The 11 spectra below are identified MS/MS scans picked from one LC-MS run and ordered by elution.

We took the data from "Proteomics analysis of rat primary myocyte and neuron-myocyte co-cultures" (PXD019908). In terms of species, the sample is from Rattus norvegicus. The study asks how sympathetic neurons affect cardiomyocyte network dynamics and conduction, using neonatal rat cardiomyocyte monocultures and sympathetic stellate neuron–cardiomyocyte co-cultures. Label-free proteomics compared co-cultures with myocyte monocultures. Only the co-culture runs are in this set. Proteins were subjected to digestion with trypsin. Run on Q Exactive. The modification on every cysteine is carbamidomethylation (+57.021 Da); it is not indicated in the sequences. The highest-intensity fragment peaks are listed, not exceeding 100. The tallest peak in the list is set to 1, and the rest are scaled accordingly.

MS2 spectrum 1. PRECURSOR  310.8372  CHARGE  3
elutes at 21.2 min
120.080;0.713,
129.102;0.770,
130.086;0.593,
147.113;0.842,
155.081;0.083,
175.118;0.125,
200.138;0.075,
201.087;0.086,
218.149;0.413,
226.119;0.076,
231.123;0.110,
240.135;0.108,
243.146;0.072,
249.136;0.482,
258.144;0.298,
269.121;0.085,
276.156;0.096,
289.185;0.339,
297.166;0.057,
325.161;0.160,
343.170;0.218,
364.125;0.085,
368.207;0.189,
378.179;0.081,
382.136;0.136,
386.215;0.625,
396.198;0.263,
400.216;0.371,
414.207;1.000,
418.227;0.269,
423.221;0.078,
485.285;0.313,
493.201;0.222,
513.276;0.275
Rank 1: ERGAVEAAK
Match confidence: 0.99
Mass error: -3.5 ppm; Matched intensity: 66%; Cleavages seen: 6 of 8
Ion assignments:
| m/z | ion |
|---|---|
| 129.102 | y1-H2O |
| 130.086 | y1-NH3 |
| 147.113 | y1 |
| 200.138 | y2-H2O |
| 201.087 | int EA |
| 218.149 | y2 |
| 269.121 | b2-NH3 |
| 289.185 | y3 |
| 325.161 | b3-H2O |
| 343.170 | b3 |
| 386.215 | a4 |
| 396.198 | b4-H2O |
| 400.216 | y4-H2O |
| 414.207 | b4 |
| 418.227 | y4 |
| 513.276 | b5 |

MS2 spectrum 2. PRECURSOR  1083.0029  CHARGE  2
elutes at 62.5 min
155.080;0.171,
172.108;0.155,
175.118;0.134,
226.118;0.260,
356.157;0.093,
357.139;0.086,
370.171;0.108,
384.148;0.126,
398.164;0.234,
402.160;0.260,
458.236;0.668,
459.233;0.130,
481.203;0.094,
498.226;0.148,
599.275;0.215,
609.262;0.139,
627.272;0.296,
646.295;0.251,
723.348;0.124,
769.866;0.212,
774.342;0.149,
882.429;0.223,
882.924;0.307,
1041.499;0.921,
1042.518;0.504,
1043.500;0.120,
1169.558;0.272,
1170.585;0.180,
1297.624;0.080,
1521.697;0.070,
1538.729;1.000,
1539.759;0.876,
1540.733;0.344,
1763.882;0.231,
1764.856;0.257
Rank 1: GDTGAPGAPGSQGAPGLQGMPGER
Match confidence: 0.90
Mass error: -2.5 ppm; Matched intensity: 65%; Cleavages seen: 9 of 23; Protein's organism: Rattus norvegicus
Ion assignments:
| m/z | ion |
|---|---|
| 155.080 | int PG |
| 175.118 | y1 |
| 226.118 | int GAP |
| 370.171 | int PGSQ |
| 384.148 | b5-H2O |
| 402.160 | b5 |
| 458.236 | y4 |
| 481.203 | b6-H2O |
| 498.226 | int PGSQGA |
| 599.275 | a8 |
| 609.262 | b8-H2O |
| 627.272 | b8 |
| 646.295 | y6 |
| 769.866 | y16++ |
| 774.342 | y7 |
| 882.429 | y19++ |
| 882.924 | y19++ iso1 |
| 1041.499 | y10 |
| 1169.558 | y12 |
| 1297.624 | y13 |
| 1521.697 | y16-NH3 |
| 1538.729 | y16 |

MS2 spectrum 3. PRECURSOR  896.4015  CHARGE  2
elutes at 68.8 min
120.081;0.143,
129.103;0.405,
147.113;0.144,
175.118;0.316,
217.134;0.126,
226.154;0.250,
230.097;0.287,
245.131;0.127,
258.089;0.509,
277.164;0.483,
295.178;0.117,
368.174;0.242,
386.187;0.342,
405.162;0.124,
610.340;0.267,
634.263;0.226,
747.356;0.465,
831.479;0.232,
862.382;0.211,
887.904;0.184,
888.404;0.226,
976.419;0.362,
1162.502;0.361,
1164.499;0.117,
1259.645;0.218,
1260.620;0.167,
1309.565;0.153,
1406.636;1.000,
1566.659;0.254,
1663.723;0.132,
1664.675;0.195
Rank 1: KPCPFWNDINQCGR
Match confidence: 0.99
Mass error: -5.4 ppm; Matched intensity: 69%; Cleavages seen: 10 of 13; Protein's organism: Rattus norvegicus
Ion assignments:
| m/z | ion |
|---|---|
| 120.081 | imm F |
| 175.118 | y1 |
| 226.154 | b2 |
| 230.097 | int PC-CO |
| 258.089 | int PC |
| 368.174 | b3-H2O |
| 386.187 | b3 |
| 405.162 | int CPF |
| 634.263 | y5 |
| 747.356 | y6 |
| 862.382 | y7 |
| 887.904 | p-NH3++ |
| 888.404 | p-NH3++ iso1 |
| 976.419 | y8 |
| 1162.502 | y9 |
| 1309.565 | y10 |
| 1406.636 | y11 |
| 1566.659 | y12 |
| 1663.723 | y13 |

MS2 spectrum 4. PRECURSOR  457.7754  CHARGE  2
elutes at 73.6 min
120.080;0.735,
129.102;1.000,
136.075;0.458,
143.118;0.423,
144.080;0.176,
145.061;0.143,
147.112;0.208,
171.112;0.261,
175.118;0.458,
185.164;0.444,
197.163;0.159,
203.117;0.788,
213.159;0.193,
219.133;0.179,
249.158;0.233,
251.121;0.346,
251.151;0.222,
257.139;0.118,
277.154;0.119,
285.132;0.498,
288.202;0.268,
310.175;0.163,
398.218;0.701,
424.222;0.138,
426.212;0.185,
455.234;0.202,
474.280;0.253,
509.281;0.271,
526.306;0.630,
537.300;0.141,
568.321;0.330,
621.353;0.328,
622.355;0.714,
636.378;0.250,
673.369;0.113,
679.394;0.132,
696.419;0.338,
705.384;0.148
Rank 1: KLFHLGLS
Match confidence: 0.90
Mass error: -2.5 ppm; Matched intensity: 19%; Cleavages seen: 3 of 7; Protein's organism: Rattus norvegicus
Ion assignments:
| m/z | ion |
|---|---|
| 120.080 | imm F |
| 219.133 | y2 |
| 509.281 | b4-NH3 |
| 526.306 | b4 |
| 673.369 | y6 |
| 679.394 | b6-NH3 |
| 696.419 | b6 |

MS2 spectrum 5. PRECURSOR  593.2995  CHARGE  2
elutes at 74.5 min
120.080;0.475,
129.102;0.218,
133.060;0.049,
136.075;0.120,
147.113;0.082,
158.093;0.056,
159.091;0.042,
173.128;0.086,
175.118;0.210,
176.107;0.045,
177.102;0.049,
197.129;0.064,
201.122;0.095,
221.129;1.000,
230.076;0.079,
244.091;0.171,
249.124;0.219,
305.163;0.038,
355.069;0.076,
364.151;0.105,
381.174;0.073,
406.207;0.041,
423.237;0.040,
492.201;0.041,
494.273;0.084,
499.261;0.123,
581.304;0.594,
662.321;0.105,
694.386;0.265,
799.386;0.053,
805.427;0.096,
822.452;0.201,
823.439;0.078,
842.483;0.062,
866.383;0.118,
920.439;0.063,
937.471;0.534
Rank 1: TFDQISATFR
Match confidence: 0.99
Mass error: +1.6 ppm; Matched intensity: 75%; Cleavages seen: 7 of 9; Protein's organism: Rattus norvegicus
Ion assignments:
| m/z | ion |
|---|---|
| 120.080 | imm F |
| 158.093 | y1-NH3 |
| 173.128 | int IS-CO |
| 175.118 | y1 |
| 201.122 | int IS |
| 221.129 | a2 |
| 244.091 | int DQ |
| 249.124 | b2 |
| 305.163 | y2-NH3 |
| 364.151 | b3 |
| 406.207 | y3-NH3 |
| 423.237 | y3 |
| 492.201 | b4 |
| 494.273 | y4 |
| 581.304 | y5 |
| 694.386 | y6 |
| 805.427 | y7-NH3 |
| 822.452 | y7 |
| 920.439 | y8-NH3 |
| 937.471 | y8 |

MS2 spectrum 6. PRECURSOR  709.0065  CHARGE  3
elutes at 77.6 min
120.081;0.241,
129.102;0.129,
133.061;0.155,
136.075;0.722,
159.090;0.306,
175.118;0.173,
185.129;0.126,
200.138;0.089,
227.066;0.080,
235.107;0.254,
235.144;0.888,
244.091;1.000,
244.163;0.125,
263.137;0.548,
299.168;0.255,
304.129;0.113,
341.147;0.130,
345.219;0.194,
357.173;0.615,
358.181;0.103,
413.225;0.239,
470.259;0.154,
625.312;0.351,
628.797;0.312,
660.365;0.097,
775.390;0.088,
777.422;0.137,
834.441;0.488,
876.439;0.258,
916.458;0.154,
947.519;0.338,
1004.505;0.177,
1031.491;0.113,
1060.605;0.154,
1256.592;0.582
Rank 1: VYVSSFWPQDYKPDTHR
Match confidence: 0.90
Mass error: -4.1 ppm; Matched intensity: 49%; Cleavages seen: 7 of 16
Ion assignments:
| m/z | ion |
|---|---|
| 120.081 | imm F |
| 136.075 | imm Y |
| 159.090 | imm W |
| 175.118 | y1 |
| 235.107 | int SF |
| 235.144 | a2 |
| 263.137 | b2 |
| 413.225 | y3 |
| 625.312 | y5 |
| 628.797 | y10++ |
| 916.458 | y7 |
| 1031.491 | y8 |
| 1256.592 | y10 |
Probable co-eluting peptide: DQLLLGPTYATPK [z=2] - b2 244.091, y2 244.163, b3 357.173, b4 470.259, y9 947.519, y10 1060.605

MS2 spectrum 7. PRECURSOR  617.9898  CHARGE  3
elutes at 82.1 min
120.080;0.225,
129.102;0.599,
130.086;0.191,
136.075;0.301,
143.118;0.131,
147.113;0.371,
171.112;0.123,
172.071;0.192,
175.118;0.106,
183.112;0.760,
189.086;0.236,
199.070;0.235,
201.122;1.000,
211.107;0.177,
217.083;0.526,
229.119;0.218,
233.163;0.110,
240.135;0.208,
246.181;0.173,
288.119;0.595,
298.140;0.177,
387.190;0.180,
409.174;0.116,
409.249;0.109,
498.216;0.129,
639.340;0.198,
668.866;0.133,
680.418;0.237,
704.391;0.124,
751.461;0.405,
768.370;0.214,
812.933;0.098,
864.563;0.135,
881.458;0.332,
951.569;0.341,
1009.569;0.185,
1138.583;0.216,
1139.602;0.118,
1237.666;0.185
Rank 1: EVSEAVVEKLETEYVK
Match confidence: 0.99
Mass error: -2.0 ppm; Matched intensity: 70%; Cleavages seen: 12 of 15; Protein's organism: Rattus norvegicus
Ion assignments:
| m/z | ion |
|---|---|
| 129.102 | y1-H2O |
| 130.086 | y1-NH3 |
| 136.075 | imm Y |
| 143.118 | int AV-CO |
| 147.113 | y1 |
| 171.112 | int AV |
| 189.086 | int SE-CO |
| 199.070 | int SE-H2O |
| 201.122 | a2 |
| 211.107 | b2-H2O |
| 217.083 | int SE |
| 229.119 | b2 |
| 246.181 | y2 |
| 288.119 | int SEA |
| 298.140 | b3-H2O |
| 387.190 | int VSEA |
| 409.249 | y3 |
| 498.216 | b5-H2O |
| 639.340 | y5 |
| 668.866 | y11++ |
| 704.391 | y12++ |
| 768.370 | y6 |
| 881.458 | y7 |
| 1009.569 | y8 |
| 1138.583 | y9 |
| 1237.666 | y10 |

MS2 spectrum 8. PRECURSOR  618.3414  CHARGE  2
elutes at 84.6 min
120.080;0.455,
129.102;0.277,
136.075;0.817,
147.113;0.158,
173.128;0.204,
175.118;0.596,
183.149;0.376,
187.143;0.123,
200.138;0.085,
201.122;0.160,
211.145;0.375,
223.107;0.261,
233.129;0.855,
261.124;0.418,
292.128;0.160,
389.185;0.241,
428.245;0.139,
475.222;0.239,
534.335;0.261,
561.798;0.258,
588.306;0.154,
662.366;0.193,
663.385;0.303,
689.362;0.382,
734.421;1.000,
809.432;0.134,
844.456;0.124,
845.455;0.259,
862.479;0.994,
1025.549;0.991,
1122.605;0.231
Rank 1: LPYQAEFLVR
Match confidence: 0.99
Mass error: -2.2 ppm; Matched intensity: 78%; Cleavages seen: 7 of 9; Protein's organism: Rattus norvegicus
Ion assignments:
| m/z | ion |
|---|---|
| 120.080 | imm F |
| 136.075 | imm Y |
| 175.118 | y1 |
| 183.149 | a2 |
| 211.145 | b2 |
| 233.129 | int PY-CO |
| 261.124 | int PY |
| 292.128 | int YQ |
| 389.185 | int PYQ |
| 534.335 | y4 |
| 561.798 | y9++ |
| 663.385 | y5 |
| 734.421 | y6 |
| 844.456 | y7-H2O |
| 845.455 | y7-NH3 |
| 862.479 | y7 |
| 1025.549 | y8 |
| 1122.605 | y9 |

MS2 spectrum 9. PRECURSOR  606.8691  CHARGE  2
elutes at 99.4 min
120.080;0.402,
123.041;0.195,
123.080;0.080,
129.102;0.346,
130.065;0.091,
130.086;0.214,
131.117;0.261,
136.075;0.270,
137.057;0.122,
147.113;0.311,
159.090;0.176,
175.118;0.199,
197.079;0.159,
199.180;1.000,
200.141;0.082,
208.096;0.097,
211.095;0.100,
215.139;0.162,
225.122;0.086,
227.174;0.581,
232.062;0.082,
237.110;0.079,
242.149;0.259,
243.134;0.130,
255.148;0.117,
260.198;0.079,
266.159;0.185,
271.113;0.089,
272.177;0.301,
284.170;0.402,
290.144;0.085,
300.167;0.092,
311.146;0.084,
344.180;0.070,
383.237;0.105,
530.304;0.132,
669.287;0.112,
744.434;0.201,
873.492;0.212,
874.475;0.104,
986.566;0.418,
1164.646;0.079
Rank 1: LLLETLFVHK
Match confidence: 0.99
Mass error: -3.4 ppm; Matched intensity: 59%; Cleavages seen: 7 of 9; Protein's organism: Rattus norvegicus
Ion assignments:
| m/z | ion |
|---|---|
| 120.080 | imm F |
| 129.102 | y1-H2O |
| 130.086 | y1-NH3 |
| 147.113 | y1 |
| 199.180 | a2 |
| 215.139 | int TL |
| 225.122 | int LE-H2O |
| 227.174 | b2 |
| 243.134 | int LE |
| 266.159 | y2-H2O |
| 284.170 | y2 |
| 344.180 | int LET |
| 383.237 | y3 |
| 530.304 | y4 |
| 744.434 | y6 |
| 873.492 | y7 |
| 986.566 | y8 |

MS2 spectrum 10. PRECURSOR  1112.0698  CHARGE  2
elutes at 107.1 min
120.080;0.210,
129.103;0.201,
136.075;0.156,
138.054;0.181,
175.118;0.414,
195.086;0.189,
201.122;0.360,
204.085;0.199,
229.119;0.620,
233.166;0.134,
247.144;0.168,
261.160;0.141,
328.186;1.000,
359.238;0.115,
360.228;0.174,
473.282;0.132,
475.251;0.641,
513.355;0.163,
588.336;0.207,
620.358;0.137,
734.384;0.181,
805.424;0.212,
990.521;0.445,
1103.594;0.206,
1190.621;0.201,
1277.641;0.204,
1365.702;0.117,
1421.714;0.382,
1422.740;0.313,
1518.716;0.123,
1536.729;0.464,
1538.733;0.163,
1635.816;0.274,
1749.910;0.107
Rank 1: DIVFLVDGSSSLGQANFNAIR
Match confidence: 0.99
Mass error: -3.6 ppm; Matched intensity: 78%; Cleavages seen: 16 of 20
Ion assignments:
| m/z | ion |
|---|---|
| 120.080 | imm F |
| 175.118 | y1 |
| 201.122 | a2 |
| 229.119 | b2 |
| 247.144 | int VF |
| 261.160 | int FL |
| 328.186 | b3 |
| 359.238 | y3 |
| 360.228 | int IVF |
| 473.282 | y4 |
| 475.251 | b4 |
| 588.336 | b5 |
| 620.358 | y5 |
| 734.384 | y6 |
| 805.424 | y7 |
| 990.521 | y9 |
| 1103.594 | y10 |
| 1190.621 | y11 |
| 1277.641 | y12 |
| 1421.714 | y14 |
| 1518.716 | y15-H2O |
| 1536.729 | y15 |
| 1635.816 | y16 |

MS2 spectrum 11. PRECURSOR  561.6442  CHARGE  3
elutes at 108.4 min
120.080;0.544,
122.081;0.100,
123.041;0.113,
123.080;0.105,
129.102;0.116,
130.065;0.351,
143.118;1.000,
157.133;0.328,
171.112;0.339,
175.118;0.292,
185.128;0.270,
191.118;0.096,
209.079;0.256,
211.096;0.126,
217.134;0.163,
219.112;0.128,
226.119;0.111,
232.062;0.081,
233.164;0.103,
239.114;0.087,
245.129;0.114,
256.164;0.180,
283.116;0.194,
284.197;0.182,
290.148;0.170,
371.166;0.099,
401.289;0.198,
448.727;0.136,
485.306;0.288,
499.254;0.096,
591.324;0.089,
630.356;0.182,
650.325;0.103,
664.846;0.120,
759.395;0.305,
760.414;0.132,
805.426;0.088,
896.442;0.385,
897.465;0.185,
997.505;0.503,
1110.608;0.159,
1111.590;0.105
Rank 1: GILAAFLTHENDLLR
Match confidence: 0.99
Mass error: -2.6 ppm; Matched intensity: 65%; Cleavages seen: 10 of 14
Ion assignments:
| m/z | ion |
|---|---|
| 120.080 | imm F |
| 143.118 | a2 |
| 157.133 | int LA-CO |
| 171.112 | b2 |
| 175.118 | y1 |
| 185.128 | int LA |
| 191.118 | int AF-CO |
| 219.112 | int AF |
| 239.114 | int TH |
| 256.164 | int LAA |
| 284.197 | b3 |
| 290.148 | int AAF |
| 401.289 | y3 |
| 448.727 | y7++ |
| 499.254 | y8++ |
| 630.356 | y5 |
| 664.846 | y11++ |
| 759.395 | y6 |
| 896.442 | y7 |
| 997.505 | y8 |
| 1110.608 | y9 |